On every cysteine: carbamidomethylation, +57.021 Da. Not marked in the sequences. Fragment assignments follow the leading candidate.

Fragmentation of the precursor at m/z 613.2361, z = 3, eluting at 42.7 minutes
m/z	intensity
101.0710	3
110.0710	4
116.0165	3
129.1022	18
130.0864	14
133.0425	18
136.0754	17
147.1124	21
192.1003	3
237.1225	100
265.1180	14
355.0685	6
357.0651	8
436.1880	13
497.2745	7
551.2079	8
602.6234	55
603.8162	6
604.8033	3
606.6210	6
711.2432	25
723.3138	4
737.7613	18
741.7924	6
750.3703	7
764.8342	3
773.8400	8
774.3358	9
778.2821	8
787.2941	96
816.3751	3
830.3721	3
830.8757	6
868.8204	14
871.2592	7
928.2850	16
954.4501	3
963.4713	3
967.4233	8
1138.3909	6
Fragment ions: y1-H2O at 129.1022 | y1-NH3 at 130.0864 | C(cam) immonium at 133.0425 | Y immonium at 136.0754 | y1 at 147.1124 | a2 at 237.1225 | b2 at 265.1180 | y3 at 436.1880 | y4 at 551.2079 | y5 at 711.2432 | y11^2+ at 737.7613 | b6 at 750.3703 | y12-H2O^2+ at 778.2821 | y12^2+ at 787.2941 | y13^2+ at 868.8204 | y6 at 871.2592 | y7 at 928.2850 | b8 at 967.4233
Proposed sequence: TYVRETCGCCDCEK
Match probability: 99%
Not ruled out: n/a
Formula: C70H112N22O28S4
Monoisotopic mass: 1836.6899 Da
Cleavages seen: 10 of 13
Organism: Homo sapiens
Precursor neutral mass: 1836.686 Da
Stretches of unproven order: R4-T6, C12-E13

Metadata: Sample organism: Homo sapiens. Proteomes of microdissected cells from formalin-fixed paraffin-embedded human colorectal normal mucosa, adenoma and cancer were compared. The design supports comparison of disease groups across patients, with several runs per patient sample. Experimental condition: material: colorectal tissue, microdissected cells (FFPE); clinical group: normal mucosa. Fragmentation was carried out by HCD.